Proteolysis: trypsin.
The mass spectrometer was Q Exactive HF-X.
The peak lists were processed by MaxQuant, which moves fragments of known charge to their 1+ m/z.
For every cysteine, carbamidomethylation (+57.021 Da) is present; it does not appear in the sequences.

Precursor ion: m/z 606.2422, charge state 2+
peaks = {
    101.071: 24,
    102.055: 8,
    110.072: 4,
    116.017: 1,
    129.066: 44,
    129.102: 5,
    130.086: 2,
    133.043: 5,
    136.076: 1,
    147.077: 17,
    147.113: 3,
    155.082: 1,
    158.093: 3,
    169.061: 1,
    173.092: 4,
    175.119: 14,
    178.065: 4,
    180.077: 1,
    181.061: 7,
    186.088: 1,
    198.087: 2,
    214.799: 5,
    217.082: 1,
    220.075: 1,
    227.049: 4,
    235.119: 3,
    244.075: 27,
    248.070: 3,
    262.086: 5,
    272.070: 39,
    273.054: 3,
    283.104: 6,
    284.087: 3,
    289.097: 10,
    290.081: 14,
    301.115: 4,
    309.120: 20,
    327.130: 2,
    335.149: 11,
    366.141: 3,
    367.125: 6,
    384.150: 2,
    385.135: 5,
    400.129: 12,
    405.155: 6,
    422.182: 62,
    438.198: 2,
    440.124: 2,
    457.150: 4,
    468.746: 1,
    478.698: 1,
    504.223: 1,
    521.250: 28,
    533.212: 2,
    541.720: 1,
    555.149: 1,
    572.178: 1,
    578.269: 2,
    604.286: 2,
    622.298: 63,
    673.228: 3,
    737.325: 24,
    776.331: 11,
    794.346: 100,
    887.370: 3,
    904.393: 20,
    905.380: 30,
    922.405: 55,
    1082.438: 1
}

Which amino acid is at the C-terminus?
Arginine (R).

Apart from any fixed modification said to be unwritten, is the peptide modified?
No, none.

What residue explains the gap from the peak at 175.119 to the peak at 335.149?
It works out to 160.030, which fits cysteine (C) with carbamidomethylation (residue mass 160.031).

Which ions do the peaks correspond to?
y1 175.119
y2 335.149
y3 422.182
y4 521.250
y5 622.298
y6 737.325
y7 794.346
y8 922.405
y9 1082.438
y9²⁺ 541.720
b2 290.081
y1-NH3 158.093
y3-NH3 405.155
y4-NH3 504.223
y5-H2O 604.286
y7-H2O 776.331
y8-H2O 904.393
y8-NH3 905.380
y9-NH3²⁺ 533.212
b2-H2O 272.070
b3-H2O 400.129
b4-H2O 457.150
b5-H2O 572.178
b6-H2O 673.228
a1 102.055
a2 262.086
int(QG) 186.088
int(DT) 217.082
int(SC-CO) 220.075
int(SC) 248.070
int(CQ) 289.097
int(QGD) 301.115
imm. Q 101.071
imm. C(cam) 133.043

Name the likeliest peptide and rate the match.
ECQGDTVSCR
Estimated confidence: 99%